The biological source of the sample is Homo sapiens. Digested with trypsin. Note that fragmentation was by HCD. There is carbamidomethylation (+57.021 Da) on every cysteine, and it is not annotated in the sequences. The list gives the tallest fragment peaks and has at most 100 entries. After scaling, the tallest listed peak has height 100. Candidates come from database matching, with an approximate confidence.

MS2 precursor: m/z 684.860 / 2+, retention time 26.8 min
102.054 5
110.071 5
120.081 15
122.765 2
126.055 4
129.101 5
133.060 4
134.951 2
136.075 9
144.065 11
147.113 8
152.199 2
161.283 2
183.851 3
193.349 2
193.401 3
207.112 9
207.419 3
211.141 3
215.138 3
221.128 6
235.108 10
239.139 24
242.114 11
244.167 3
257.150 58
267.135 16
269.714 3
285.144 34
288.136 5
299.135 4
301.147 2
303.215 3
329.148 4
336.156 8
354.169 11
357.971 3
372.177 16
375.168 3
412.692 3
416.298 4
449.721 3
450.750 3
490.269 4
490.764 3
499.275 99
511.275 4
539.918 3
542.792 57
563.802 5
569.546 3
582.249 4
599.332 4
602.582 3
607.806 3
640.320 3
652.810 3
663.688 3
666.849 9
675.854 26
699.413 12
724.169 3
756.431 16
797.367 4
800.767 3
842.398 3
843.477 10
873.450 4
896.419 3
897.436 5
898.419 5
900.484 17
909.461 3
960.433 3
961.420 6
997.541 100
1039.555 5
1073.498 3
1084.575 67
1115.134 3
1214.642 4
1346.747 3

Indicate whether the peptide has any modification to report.
Yes, the peptide bears acetylation on the N-terminus.

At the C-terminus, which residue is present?
K, that is, lysine.

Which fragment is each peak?
- 102.054: Imm-E
- 129.101: y1-H2O
- 144.065: a1
- 147.113: y1
- 242.114: int. SPG
- 257.150: a2
- 267.135: b2-H2O
- 285.144: b2
- 299.135: int. PGSG
- 303.215: y2
- 329.148: int. SPGS
- 354.169: b3-H2O
- 372.177: b3
- 416.298: y3
- 450.750: y9 2+
- 490.269: y10-H2O 2+
- 490.764: y10-NH3 2+
- 499.275: y10 2+
- 542.792: y11 2+
- 599.332: y12 2+
- 675.854: parent-H2O 2+
- 699.413: y6
- 756.431: y7
- 843.477: y8
- 900.484: y9
- 997.541: y10
- 1084.575: y11

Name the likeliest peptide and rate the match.
(ac)-EISPGSGPGEIRK (firm)

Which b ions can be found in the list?
b2 and b3.